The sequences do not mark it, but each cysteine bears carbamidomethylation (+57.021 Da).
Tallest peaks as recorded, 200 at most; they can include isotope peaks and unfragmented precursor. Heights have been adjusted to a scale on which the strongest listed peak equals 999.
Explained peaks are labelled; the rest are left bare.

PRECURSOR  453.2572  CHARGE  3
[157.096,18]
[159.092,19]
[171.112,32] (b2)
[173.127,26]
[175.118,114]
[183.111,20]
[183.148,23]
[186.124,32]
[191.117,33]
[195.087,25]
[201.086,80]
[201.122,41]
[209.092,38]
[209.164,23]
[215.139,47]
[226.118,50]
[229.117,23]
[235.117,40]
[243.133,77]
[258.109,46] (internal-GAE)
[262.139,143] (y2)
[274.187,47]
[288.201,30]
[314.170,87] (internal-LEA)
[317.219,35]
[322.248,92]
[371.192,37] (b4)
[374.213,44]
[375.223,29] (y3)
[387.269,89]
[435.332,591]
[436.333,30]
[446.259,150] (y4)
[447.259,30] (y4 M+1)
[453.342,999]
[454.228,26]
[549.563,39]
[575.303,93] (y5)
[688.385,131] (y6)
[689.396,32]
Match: LGAEVTVLEALDK - very high
Chemical formula: C60H104N14O21 | Calculated mass: 1356.7500 Da | Matched intensity: 22% | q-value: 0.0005 | Source protein: Dihydrolipoyl dehydrogenase (lpdG, Q9I3D1) | Taxon: Pseudomonas aeruginosa | Measured neutral mass: 1356.750 Da

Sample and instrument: Species of origin: Pseudomonas aeruginosa PAO1. The sample: material: cells; medium: M9 minimal medium; time: 16 h (mid-log phase). Proteins were cut into peptides with trypsin. Spectra from Q Exactive.